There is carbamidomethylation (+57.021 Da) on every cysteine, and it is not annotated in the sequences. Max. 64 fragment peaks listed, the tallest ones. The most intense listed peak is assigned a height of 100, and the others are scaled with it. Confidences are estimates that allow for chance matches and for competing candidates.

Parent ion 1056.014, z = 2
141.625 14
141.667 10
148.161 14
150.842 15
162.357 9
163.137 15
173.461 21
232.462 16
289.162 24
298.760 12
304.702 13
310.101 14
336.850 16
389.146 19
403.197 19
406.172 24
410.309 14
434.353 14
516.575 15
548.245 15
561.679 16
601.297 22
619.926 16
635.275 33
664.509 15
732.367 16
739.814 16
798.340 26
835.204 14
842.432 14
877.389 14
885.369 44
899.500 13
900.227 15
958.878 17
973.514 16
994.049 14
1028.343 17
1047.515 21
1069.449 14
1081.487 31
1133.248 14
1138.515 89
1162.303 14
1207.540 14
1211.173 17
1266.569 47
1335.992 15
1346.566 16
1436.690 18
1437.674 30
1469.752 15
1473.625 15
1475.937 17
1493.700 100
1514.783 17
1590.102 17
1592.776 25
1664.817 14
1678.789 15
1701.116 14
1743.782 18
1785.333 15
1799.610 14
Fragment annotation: 289.162 [y2], 406.172 [int(NGYA)], 548.245 [y5], 601.297 [b6-NH3], 635.275 [y6], 732.367 [b8], 798.340 [y7], 885.369 [y8], 973.514 [b10], 1047.515 [prec-NH3++], 1081.487 [y10], 1138.515 [y11], 1266.569 [y12], 1436.690 [y14], 1493.700 [y15], 1592.776 [y16]
Top hit: LNGYAVGGLQGPVSYSSGDNR
Assignment confidence: 0.99
Modified residues: none
Molecular formula: C90H139N27O32
Calculated mass: 2110.0079 Da
Intensity explained: 43%
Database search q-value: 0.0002
Source protein: Branched-chain amino acid ABC transporter,periplasmic amino acid-binding protein (cbdbA897, A0A916KMI2)
Location: 373-393
Taxon: Dehalococcoides mccartyi

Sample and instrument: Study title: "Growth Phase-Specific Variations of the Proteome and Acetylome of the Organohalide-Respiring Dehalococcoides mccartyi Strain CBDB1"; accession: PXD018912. Material from Dehalococcoides mccartyi CBDB1 was analysed. The sample: strain: CBDB1; material: cells; medium: carbonate-buffered synthetic medium with acetate, hydrogen and 1,2,3-trichlorobenzene. Digestion: trypsin.